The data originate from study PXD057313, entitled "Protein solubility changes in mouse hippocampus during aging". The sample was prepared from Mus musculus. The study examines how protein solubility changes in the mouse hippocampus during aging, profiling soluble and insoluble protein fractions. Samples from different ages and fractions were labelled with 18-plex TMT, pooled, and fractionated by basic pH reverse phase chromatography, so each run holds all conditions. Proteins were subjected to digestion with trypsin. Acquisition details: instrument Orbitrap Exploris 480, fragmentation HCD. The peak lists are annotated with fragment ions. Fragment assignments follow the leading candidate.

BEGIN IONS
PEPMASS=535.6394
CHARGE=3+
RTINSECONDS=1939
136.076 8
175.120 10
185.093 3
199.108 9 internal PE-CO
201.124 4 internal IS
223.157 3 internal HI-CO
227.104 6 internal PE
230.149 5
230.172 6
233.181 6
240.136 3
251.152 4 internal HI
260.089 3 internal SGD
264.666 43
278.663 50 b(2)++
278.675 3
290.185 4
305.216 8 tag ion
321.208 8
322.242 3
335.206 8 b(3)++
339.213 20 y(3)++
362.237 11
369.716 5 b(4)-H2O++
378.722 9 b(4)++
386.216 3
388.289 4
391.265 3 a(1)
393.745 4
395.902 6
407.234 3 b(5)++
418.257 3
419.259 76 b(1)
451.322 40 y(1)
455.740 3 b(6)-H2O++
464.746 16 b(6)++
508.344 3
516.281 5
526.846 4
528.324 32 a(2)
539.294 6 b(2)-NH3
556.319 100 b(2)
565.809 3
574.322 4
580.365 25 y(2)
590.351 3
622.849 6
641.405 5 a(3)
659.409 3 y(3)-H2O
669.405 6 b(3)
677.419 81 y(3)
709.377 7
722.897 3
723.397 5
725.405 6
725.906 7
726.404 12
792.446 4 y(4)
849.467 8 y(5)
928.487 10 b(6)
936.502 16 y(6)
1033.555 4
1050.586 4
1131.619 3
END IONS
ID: [TMTpro]-NHISGDPEK[TMTpro]
Estimated confidence: almost certain, 99%
Close rivals: none
Modified residues: a TMTpro tag on the N-terminus and a TMTpro tag on K9 | Precursor mass error: +9.2 ppm | Matched intensity: 73% | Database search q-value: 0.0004 | Protein: Rho GTPase-activating protein 32 (Arhgap32, Q811P8) | Taxon: Mus musculus